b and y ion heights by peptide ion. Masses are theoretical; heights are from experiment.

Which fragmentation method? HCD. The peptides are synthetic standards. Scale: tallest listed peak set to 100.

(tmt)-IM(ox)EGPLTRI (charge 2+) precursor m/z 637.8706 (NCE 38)
```text
[132.102,7] (y1)
[288.203,24] (y2)
[343.254,100] (b1)
[389.251,9] (y3)
[490.290,13] (b2)
[572.323,21] (b8(2+))
[599.388,16] (y5)
[619.332,25] (b3)
[656.409,96] (y6)
[676.354,46] (b4)
[785.452,25] (y7)
[886.491,17] (b6)
[932.487,8] (y8)
[987.538,5] (b7)
```

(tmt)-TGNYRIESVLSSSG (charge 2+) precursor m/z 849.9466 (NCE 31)
```text
[163.071,17] (y2)
[250.103,15] (y3)
[331.218,20] (b1)
[337.135,12] (y4)
[450.219,7] (y5)
[502.282,7] (b3)
[532.290,48] (b7(2+))
[575.806,22] (b8(2+))
[625.341,61] (b9(2+))
[665.346,8] (b4)
[681.883,100] (b10(2+))
[725.399,78] (b11(2+))
[768.915,65] (b12(2+))
[812.431,66] (b13(2+))
[821.447,16] (b5)
[1063.573,8] (b7)
[1197.611,9] (y11)
[1249.674,11] (b9)
[1362.758,11] (b10)
[1368.675,14] (y13)
```

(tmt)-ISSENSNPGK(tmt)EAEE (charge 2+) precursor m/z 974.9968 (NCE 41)
```text
[343.254,88] (b1)
[430.286,43] (b2)
[517.318,26] (b3)
[646.361,45] (b4)
[736.909,24] (b10(2+))
[760.404,41] (b5)
[801.430,28] (b11(2+))
[834.441,19] (y5)
[836.949,9] (b12(2+))
[847.436,31] (b6)
[891.462,13] (y6)
[901.470,9] (b13(2+))
[961.479,58] (b7)
[988.515,100] (y7)
[1102.558,9] (y8)
[1115.553,8] (b9)
[1189.590,6] (y9)
```

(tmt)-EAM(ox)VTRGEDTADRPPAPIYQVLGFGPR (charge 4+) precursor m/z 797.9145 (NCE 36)
```text
[175.119,42] (y1)
[359.213,17] (b1)
[430.250,8] (b2)
[533.283,25] (y5)
[559.940,17] (b13(3+))
[577.285,8] (b3)
[617.800,33] (b9(2+))
[623.851,8] (y11(2+))
[646.367,25] (y6)
[676.354,8] (b4)
[703.843,8] (b11(2+))
[745.436,17] (y7)
[756.422,33] (y14(2+))
[761.356,25] (b12(2+))
[777.401,33] (b5)
[804.752,17] (y22(3+))
[815.407,17] (b20(3+))
[834.473,58] (y15(2+))
[848.430,17] (b21(3+))
[871.458,17] (y24(3+))
[873.494,17] (y8)
[905.132,8] (b23(3+))
[927.505,17] (y17(2+))
[978.029,100] (y18(2+))
[990.524,83] (b7)
[1035.542,17] (y19(2+))
[1036.557,42] (y9)
[1128.574,42] (y21(2+))
[1246.694,42] (y11)
[1511.837,25] (y14)
```

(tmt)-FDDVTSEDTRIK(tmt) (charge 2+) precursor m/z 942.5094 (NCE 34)
```text
[376.276,22] (y1)
[377.239,10] (b1)
[489.360,11] (y2)
[492.266,28] (b2)
[607.292,65] (b3)
[639.367,6] (y9(2+))
[645.461,4] (y3)
[696.880,5] (y10(2+))
[698.333,8] (b10(2+))
[706.361,12] (b4)
[746.509,100] (y4)
[754.394,1] (y11(2+))
[754.875,1] (b11(2+))
[807.409,8] (b5)
[861.536,7] (y5)
[894.441,3] (b6)
[990.578,3] (y6)
[1023.483,6] (b7)
[1077.610,6] (y7)
[1138.510,31] (b8)
[1178.658,9] (y8)
[1277.726,22] (y9)
[1392.753,15] (y10)
[1395.659,1] (b10)
[1507.780,7] (y11)
```

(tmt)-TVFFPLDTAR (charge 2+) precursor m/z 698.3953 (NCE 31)
```text
[175.119,30] (y1)
[246.156,4] (y2)
[331.218,31] (b1)
[347.204,100] (y3)
[430.286,33] (b2)
[462.231,5] (y4)
[575.315,2] (y5)
[577.355,41] (b3)
[672.367,28] (y6)
[724.423,72] (b4)
[819.436,18] (y7)
[821.476,2] (b5)
[934.560,8] (b6)
[966.504,30] (y8)
[1049.587,49] (b7)
[1065.573,27] (y9)
[1150.635,6] (b8)
[1221.672,8] (b9)
```

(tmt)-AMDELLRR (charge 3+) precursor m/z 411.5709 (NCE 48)
```text
[166.114,1] (y2(2+))
[175.119,100] (y1)
[222.656,3] (y3(2+))
[279.198,11] (y4(2+))
[301.207,60] (b1)
[331.220,2] (y2)
[343.719,9] (y5(2+))
[401.233,1] (y6(2+))
[432.248,21] (b2)
[444.304,3] (y3)
[466.753,1] (y7(2+))
[547.275,53] (b3)
[676.317,8] (b4)
```

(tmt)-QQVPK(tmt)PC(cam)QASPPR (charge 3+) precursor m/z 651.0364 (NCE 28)
```text
[175.119,17] (y1)
[358.229,33] (b1)
[369.224,17] (y3)
[486.287,33] (b2)
[520.337,100] (b5(2+))
[585.356,50] (b3)
[683.877,67] (y10(2+))
[791.942,50] (b10(2+))
[797.440,17] (y12(2+))
[912.436,33] (y8)
```

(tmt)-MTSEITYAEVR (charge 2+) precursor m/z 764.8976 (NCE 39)
```text
[175.119,58] (y1)
[274.187,100] (y2)
[361.211,35] (b1)
[403.230,4] (y3)
[462.258,15] (b2)
[474.267,5] (y4)
[549.290,10] (b3)
[637.330,7] (y5)
[678.333,56] (b4)
[738.378,10] (y6)
[791.417,33] (b5)
[851.462,16] (y7)
[892.465,35] (b6)
[980.505,5] (y8)
[1055.528,11] (b7)
[1067.537,12] (y9)
[1126.565,15] (b8)
[1168.584,25] (y10)
[1255.608,15] (b9)
```